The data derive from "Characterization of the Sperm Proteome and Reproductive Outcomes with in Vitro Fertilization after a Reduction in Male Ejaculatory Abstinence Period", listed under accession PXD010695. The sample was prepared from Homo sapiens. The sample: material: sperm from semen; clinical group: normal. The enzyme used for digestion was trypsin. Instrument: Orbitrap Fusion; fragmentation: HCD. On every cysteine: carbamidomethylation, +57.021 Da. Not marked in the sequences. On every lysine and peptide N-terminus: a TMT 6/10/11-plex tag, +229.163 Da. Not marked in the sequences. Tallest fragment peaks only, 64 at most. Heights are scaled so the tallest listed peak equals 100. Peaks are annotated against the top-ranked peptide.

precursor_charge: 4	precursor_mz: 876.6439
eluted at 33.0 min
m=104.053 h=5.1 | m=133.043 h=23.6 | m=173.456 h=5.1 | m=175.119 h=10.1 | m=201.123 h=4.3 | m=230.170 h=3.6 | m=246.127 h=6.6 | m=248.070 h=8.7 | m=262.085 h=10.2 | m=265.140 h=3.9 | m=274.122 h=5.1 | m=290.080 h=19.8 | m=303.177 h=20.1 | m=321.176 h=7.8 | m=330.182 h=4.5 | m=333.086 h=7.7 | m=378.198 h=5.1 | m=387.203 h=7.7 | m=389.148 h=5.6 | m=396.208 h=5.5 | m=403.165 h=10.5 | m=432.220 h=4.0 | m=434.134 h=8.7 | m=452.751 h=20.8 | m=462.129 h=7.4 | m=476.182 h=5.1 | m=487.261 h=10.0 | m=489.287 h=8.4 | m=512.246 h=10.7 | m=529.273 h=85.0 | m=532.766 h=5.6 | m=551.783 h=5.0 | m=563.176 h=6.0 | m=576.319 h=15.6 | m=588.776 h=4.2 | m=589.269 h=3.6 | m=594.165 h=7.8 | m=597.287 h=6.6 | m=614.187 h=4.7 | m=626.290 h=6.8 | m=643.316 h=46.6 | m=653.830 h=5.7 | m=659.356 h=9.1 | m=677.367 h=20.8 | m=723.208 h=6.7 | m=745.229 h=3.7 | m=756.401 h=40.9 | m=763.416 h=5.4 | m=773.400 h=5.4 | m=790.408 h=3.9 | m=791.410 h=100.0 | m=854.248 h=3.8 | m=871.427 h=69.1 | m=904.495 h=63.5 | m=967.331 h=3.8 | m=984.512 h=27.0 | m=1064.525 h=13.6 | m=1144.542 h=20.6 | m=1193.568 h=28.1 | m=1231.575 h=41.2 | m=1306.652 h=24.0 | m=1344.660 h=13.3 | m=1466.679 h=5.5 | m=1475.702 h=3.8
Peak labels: 104.053 (immonium M), 133.043 (immonium C(cam)), 175.119 (y1), 201.123 (int. LS), 230.170 (cleaved tag), 246.127 (int. IC-CO), 248.070 (int. SC), 262.085 (int. CT), 265.140 (y4 2+), 274.122 (int. IC), 290.080 (int. CE), 303.177 (y2), 333.086 (int. CGD), 389.148 (int. CID), 403.165 (int. ICE), 432.220 (y3), 434.134 (int. TCGD), 462.129 (int. CGDE), 476.182 (int. SCID), 489.287 (b3), 512.246 (y4-NH3), 529.273 (y4), 576.319 (b4), 626.290 (y5-NH3), 643.316 (y5), 659.356 (b5-H2O), 677.367 (b5), 756.401 (y6), 763.416 (a6), 773.400 (b6-H2O), 791.410 (b6), 871.427 (y7), 904.495 (b7), 984.512 (y8), 1064.525 (b8), 1144.542 (y9), 1193.568 (b9), 1231.575 (y10), 1306.652 (b10), 1344.660 (y11), 1466.679 (b11), 1475.702 (y12)
Proposed peptide: ASTSTNICELCTCGDEMLSCIDLNPEQR 99%
Precursor error: +3.4 ppm | Matched intensity: 86% | Bonds covered: 21 of 27 | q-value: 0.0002 | Observed mass: 3502.546 Da | Stretches of unproven order: A1-T3, T12-E16